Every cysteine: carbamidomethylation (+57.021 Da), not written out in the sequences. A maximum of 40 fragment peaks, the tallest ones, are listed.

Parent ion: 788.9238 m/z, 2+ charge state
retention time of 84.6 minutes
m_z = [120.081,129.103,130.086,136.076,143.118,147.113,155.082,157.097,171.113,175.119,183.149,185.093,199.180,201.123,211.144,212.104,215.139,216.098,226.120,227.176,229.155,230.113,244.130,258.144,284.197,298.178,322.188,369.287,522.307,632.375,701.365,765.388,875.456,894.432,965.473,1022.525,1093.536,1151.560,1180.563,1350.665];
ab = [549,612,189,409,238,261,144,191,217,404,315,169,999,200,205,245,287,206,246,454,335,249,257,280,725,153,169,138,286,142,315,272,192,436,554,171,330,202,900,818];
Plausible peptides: {"IIGLSQAEQDSIFR": 0.99}
Modified residues: none; Chemical formula: C69H113N19O23; Explained intensity: 60%; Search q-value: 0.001
Ion assignments: 175.119 y1; 322.188 y2; 522.307 y4; 765.388 y6; 894.432 y7; 965.473 y8; 1093.536 y9; 1180.563 y10; 1350.665 y12; 227.176 b2; 284.197 b3; 199.180 a2; 143.118 IG-CO internal; 171.113 IG internal; 201.123 LS internal; 216.098 SQ internal; 258.144 GLS internal; 120.081 immonium F

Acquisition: The sample is from Sporothrix sp. Protease for the digest: trypsin. Spectra were recorded on Orbitrap Exploris 480 using HCD fragmentation.